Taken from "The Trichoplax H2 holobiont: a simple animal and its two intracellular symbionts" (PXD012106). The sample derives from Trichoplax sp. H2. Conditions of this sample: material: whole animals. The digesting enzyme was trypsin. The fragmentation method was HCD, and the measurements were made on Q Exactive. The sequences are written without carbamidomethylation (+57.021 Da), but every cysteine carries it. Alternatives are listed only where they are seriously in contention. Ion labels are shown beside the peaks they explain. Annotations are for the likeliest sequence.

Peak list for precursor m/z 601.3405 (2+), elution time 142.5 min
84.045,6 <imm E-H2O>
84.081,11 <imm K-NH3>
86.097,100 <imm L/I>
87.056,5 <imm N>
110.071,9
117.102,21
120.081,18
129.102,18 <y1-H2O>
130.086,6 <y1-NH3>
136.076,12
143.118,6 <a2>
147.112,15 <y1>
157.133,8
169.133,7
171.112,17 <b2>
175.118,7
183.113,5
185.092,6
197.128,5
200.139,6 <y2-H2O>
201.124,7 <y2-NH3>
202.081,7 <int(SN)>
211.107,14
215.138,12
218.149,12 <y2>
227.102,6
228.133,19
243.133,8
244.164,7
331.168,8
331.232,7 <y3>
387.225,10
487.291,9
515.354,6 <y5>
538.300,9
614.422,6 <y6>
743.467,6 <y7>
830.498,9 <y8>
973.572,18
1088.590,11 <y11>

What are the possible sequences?
IGSNSEVALLAK
Est. probability: 99%